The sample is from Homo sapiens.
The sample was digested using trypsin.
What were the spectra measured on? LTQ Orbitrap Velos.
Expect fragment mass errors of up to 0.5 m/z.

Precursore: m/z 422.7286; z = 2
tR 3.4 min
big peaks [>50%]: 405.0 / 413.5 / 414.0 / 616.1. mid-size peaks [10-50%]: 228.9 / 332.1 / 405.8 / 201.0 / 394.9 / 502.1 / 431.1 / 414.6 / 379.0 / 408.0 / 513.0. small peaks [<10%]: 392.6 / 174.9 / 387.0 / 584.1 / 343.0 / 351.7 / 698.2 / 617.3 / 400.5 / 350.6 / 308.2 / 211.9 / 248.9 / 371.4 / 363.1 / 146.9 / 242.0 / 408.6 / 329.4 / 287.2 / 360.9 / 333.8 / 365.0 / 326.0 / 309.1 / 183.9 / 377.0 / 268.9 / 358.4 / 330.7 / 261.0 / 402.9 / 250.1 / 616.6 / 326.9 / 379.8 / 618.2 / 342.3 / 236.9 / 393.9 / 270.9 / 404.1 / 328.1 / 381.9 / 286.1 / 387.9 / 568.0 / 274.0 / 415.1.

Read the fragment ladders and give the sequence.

A neutral mass of 843.443 Da follows from the precursor at m/z 422.7286 with charge 2+.

Series: y; read from: C-terminus; start: water plus a proton (19.018):
y1 146.9: +127.9 = K/Q
y2 261.0: +114.1 = N
y3 332.1: +71.1 = A
y4 431.1: +99.0 = V
y5 502.1: +71.0 = A
y6 616.1: +114.0 = N
Interval from the last y ion to the full peptide (MH+): 228.3 = a gap consistent with D + L/I, or E + V, or M + P, or N + N

b ions read from the N-terminal end; the starting point is a proton (1.007):
b2 228.9: +227.9 = a gap consistent with D + L/I, or E + V, or M + P, or N + N
b3 343.0: +114.1 = N
b5 513.0: +170.0 = a gap consistent with A + V, or G + L/I
b6 584.1: +71.1 = A
b7 698.2: +114.1 = N
MH+ minus water minus the last b ion: 128.2 = K/Q

Together the steps give <gap 227.9>NAVAN(K/Q), with each open stretch written as its mass.

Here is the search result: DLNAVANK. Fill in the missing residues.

- DL: calculated 228.111, observed 227.9
Its calculated mass is 843.445 Da, and the precursor gives 843.443.

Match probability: 99%
Interpreted peaks:
146.9,y1
201.0,a2
228.9,b2
261.0,y2
326.0,b3-NH3
332.1,y3
343.0,b3
413.5,p-H2O++
431.1,y4
502.1,y5
513.0,b5
584.1,b6
616.1,y6
698.2,b7